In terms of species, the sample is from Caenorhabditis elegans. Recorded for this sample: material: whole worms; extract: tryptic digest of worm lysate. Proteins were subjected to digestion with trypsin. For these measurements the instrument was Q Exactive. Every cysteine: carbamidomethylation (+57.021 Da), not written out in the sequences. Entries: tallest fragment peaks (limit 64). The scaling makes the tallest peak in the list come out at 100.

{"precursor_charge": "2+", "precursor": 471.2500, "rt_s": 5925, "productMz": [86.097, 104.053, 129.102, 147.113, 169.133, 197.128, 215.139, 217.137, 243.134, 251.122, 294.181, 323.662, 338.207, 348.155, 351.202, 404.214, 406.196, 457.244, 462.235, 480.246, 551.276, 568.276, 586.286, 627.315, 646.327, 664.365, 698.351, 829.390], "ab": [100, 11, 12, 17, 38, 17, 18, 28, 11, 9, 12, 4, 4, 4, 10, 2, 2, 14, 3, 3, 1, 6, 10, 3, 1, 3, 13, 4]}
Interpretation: ELLEYFK
Match probability: 99%
Formula: C46H68N8O13; Calculated monoisotopic mass: 940.4906 Da; Explained intensity: 57%; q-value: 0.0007; Protein match: GB1/RHD3-type G domain-containing protein (atln-1, Q9BMU4); Location: 335-341; Species: Caenorhabditis elegans; Neutral mass: 940.485 Da; Stretches of unproven order: E1-L2
What each peak is:
m/z 86.097: Imm-L/I
m/z 129.102: y1-18
m/z 147.113: y1
m/z 215.139: a2
m/z 243.134: b2
m/z 294.181: y2
m/z 338.207: b3-18
m/z 406.196: internal-LEY
m/z 457.244: y3
m/z 568.276: y4-18
m/z 586.286: y4
Likely interfering peptide: LMAFEFGK, 2+, precursor 471.74. Ions: y3 351.202, y4 480.246, y5 627.315, y6 698.351, y7 829.390